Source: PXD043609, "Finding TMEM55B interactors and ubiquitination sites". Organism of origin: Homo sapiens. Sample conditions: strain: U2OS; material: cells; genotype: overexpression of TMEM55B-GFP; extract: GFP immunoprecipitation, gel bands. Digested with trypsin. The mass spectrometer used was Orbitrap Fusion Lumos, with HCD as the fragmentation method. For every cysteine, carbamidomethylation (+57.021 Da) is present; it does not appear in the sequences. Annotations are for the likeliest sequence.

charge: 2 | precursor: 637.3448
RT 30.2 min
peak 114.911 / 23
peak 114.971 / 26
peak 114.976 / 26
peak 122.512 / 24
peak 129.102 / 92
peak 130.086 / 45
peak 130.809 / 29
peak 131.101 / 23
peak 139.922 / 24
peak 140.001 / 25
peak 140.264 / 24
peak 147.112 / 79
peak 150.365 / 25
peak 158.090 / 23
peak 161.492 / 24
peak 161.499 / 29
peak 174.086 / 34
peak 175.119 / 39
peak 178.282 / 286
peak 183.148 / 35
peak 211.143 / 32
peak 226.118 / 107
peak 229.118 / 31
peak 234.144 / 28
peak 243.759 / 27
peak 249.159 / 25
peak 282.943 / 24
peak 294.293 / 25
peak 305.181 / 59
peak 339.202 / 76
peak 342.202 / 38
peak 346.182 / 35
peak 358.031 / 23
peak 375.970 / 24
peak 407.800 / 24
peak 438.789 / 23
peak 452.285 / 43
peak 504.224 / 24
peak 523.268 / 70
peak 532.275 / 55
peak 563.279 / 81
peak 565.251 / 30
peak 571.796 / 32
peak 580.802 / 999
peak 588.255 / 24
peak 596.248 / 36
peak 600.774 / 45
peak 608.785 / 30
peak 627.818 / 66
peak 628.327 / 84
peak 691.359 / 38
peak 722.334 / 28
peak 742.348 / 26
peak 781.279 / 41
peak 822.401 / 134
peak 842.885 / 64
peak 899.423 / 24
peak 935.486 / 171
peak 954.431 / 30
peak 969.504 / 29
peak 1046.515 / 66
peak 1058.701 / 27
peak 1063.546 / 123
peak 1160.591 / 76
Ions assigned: y1 +K = 147.112 | y2 +S = 234.144 | y3 +A = 305.181 | y6 +KEE = 691.359 | y6++ = 346.182 | y7 +M = 822.401 | y8 +L = 935.486 | y9 +Q = 1063.546 | y9++ = 532.275 | y10 +P = 1160.591 | y10++ = 580.802 | b2 +IP = 211.143 | b3 +Q = 339.202 | b4 +L = 452.285 | b8 = 969.504 | y1-H2O = 129.102 | y1-NH3 = 130.086 | y9-NH3 = 1046.515 | y9-H2O++ = 523.268 | y10-H2O++ = 571.796 | a2 = 183.148 | int(PQ) = 226.118
Suggested sequence: IPQLMKEEASK, 99%
Modifications: none | Precursor mass error: +0.2 ppm | Intensity explained: 60% | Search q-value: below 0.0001 | Source protein: E3 ubiquitin-protein ligase listerin (LTN1, O94822) | Location: 286-296 | Protein's organism: Homo sapiens | Order not shown by the fragments: K6-E8